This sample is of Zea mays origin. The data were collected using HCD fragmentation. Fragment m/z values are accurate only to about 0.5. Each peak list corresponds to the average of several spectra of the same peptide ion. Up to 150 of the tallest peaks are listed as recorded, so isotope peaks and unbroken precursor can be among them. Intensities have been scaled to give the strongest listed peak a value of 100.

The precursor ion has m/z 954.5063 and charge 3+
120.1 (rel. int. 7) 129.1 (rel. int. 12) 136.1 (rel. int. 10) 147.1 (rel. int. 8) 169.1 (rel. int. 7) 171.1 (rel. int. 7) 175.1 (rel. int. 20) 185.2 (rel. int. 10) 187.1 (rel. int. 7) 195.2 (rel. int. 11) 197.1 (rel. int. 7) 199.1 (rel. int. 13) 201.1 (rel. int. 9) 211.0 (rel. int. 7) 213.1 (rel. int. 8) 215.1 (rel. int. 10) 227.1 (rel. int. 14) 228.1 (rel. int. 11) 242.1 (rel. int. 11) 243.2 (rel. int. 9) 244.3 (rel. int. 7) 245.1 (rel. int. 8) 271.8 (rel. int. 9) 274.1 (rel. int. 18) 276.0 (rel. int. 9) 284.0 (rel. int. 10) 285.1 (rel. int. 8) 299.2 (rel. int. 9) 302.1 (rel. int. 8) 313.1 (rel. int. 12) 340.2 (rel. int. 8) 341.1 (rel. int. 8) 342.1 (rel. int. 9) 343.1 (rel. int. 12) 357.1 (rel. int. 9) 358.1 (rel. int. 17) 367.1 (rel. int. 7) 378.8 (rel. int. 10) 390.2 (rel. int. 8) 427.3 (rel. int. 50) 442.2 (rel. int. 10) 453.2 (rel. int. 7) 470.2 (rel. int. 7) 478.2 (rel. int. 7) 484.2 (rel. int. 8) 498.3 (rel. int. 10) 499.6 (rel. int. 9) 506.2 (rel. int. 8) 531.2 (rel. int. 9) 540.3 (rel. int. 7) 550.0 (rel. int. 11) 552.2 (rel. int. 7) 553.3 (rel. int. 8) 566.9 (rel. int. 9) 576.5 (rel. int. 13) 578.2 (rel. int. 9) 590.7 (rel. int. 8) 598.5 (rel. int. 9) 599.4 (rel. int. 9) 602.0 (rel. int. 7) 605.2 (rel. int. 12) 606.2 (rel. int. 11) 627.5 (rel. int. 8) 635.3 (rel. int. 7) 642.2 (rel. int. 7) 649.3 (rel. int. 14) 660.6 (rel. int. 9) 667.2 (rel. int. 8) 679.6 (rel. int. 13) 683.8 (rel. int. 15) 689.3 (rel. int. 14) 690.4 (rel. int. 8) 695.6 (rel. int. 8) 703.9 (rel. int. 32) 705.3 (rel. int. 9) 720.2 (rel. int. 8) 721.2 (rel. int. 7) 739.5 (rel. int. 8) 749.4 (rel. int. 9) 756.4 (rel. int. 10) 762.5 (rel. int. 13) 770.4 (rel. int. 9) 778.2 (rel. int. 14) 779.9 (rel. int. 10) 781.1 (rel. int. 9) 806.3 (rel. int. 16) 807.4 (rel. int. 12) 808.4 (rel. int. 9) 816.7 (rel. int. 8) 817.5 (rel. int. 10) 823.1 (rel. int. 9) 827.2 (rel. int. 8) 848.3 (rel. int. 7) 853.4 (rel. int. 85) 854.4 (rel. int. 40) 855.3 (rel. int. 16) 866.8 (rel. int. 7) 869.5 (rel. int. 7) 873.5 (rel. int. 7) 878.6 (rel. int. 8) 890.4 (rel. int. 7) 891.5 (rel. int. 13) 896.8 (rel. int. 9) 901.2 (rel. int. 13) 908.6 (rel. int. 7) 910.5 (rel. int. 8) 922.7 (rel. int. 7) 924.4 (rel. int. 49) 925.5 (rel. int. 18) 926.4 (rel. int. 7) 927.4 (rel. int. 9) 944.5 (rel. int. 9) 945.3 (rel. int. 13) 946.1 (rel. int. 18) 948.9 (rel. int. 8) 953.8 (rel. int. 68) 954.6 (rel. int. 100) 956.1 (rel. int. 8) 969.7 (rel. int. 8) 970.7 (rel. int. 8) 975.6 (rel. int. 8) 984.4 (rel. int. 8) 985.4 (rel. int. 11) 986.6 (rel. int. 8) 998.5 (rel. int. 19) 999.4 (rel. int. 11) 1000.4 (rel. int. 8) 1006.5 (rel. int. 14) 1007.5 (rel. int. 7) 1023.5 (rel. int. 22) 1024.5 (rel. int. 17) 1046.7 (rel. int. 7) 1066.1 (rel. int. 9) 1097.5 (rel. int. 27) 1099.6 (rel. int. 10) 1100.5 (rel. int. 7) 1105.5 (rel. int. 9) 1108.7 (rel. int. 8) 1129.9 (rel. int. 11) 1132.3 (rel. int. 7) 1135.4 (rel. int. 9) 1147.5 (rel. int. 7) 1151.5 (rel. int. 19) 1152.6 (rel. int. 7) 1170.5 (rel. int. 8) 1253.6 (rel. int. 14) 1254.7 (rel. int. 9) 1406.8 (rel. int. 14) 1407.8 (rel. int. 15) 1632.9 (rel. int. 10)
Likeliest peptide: AAVAYEPN[Deamidated]KPLVIEDVQVAPPQAGEVR - 95%
Theoretical neutral mass: 2860.4971 Da; From protein: Alcohol dehydrogenase class-3 (FDH, P93629); Residues: 14-40; Species: Zea mays
Marked peaks:
136.1	immonium Y
175.1	y1+
242.1	b3+
274.1	y2+
313.1	b4+
427.3	y8++
442.2	y4-H2O+
531.2	y5+
578.2	b11++
605.2	b6+
756.4	y7+
853.4	y8+
854.4	y8+ isotope
910.5	y17++
924.4	y9+
925.5	y9+ isotope
927.4	b9-H2O+
945.3	b9+
969.7	b18++
1006.5	y10-NH3+
1007.5	y10-NH3+ isotope
1023.5	y10+
1151.5	y11+
1152.6	y11+ isotope